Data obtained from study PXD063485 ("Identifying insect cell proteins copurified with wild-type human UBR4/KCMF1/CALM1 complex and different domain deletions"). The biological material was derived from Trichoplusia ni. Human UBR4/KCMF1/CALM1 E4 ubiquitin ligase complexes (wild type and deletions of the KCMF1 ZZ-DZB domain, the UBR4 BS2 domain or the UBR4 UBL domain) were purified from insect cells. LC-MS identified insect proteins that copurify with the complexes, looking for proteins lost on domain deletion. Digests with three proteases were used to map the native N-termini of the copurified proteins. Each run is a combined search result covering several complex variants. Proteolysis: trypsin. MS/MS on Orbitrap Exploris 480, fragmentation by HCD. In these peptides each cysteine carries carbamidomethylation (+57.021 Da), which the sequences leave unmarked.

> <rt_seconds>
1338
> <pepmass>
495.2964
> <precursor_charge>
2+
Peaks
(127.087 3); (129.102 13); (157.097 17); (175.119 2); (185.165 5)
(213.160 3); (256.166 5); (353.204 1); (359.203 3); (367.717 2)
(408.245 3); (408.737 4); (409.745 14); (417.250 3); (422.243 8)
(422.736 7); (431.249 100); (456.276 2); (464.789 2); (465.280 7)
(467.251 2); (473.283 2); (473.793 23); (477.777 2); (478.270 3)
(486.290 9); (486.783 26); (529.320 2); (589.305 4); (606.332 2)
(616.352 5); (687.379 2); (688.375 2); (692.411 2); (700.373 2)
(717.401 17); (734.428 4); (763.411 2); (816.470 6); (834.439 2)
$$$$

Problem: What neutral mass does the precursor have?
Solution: It comes to 988.578 Da, via (m/z − 1.00728) × 2.

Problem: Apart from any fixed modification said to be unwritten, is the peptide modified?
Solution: Yes, this peptide has carbamylation on the N-terminus.

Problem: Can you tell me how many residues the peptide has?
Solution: 8 residues long.

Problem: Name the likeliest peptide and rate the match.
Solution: [Carbamyl]-LVTSSRRK (0.85); or something unlisted (0.15)

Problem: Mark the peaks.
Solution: 129.102 -> a1, 157.097 -> b1, 256.166 -> b2, 359.203 -> y6-NH3^2+, 367.717 -> y6^2+, 408.245 -> y7-H2O^2+, 408.737 -> y7-NH3^2+, 417.250 -> y7^2+, 422.243 -> b7^2+, 486.290 -> parent-H2O^2+, 486.783 -> parent-NH3^2+, 529.320 -> y4-NH3, 616.352 -> y5-NH3, 687.379 -> b6, 717.401 -> y6-NH3, 734.428 -> y6, 816.470 -> y7-NH3

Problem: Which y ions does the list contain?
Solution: y6 and y7.

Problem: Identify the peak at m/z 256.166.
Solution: The peak at m/z 256.166 belongs to b2, i.e. the first 2 residues (LV), charge 1+.

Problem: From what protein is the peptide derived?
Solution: 60S ribosomal protein L26 (LOC113505833, A0A7E5WUF4), residues 6 to 13.

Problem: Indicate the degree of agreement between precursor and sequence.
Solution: Calculated m/z: 495.2962; error: +0.5 ppm.